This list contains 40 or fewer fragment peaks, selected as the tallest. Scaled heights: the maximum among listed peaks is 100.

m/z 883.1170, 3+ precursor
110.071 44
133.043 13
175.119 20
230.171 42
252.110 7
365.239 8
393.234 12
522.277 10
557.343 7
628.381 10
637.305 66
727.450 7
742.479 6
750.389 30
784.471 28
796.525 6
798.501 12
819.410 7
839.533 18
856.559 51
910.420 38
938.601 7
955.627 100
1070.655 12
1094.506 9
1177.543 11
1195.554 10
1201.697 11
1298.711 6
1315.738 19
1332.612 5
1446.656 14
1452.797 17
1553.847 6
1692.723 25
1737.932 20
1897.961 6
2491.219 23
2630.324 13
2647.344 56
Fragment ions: 175.12 -> y1 +R, 856.56 -> y5, 955.63 -> y6 +V, 1070.66 -> y7 +D, 1201.70 -> y8 +M, 1315.74 -> y9 +N, 1452.80 -> y10 +H, 1553.85 -> y11 +T, 1737.93 -> y13 +PS, 1897.96 -> y14 +C[Carbamidomethyl], 393.23 -> b1 +[TMT6plex]-Y, 522.28 -> b2 +E, 637.31 -> b3 +D, 750.39 -> b4 +I, 910.42 -> b5 +C[Carbamidomethyl], 1094.51 -> b7 +PS, 1195.55 -> b8 +T, 1332.61 -> b9 +H, 1446.66 -> b10 +N, 1692.72 -> b12 +MD, 742.48 -> y4-NH3, 839.53 -> y5-NH3, 938.60 -> y6-NH3, 1298.71 -> y9-NH3, 1177.54 -> b8-H2O, 365.24 -> a1, 2647.34 -> precursor, 252.11 -> internal HN, 110.07 -> immonium H, 133.04 -> immonium C(cam), 230.17 -> tag ion
Candidate: [TMT6plex]-YEDIC[Carbamidomethyl]PSTHNMDVPNIK[TMT6plex]R
ID confidence: very strong, 99%
Modified residues: a TMT 6/10/11-plex tag on the N-terminus, carbamidomethylation on C5 and a TMT 6/10/11-plex tag on K17 | Theoretical neutral mass: 2646.3300 Da | Mass error: -0.3 ppm | Share of listed intensity explained: 86% | Cleavages seen: 13 of 17 | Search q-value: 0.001 | Stretches of unproven order: P6-S7, P14-K17

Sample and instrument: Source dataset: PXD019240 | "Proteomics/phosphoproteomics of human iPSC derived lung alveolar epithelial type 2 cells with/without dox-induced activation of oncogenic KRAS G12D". Sample: Homo sapiens. Experimental condition: strain: iPSC line with NKX2-1 GFP and SFTPC tdTomato reporters; material: iPSC-derived alveolar epithelial type 2 cells; genotype: doxycycline-inducible KRAS G12D in AAVS1; extract: whole proteome; tmt mix: doxycycline vs vehicle. Digestion protease: trypsin. These spectra were measured on Q Exactive HF-X. Fragment peaks have been charge-reduced to 1+ wherever their charge could be determined.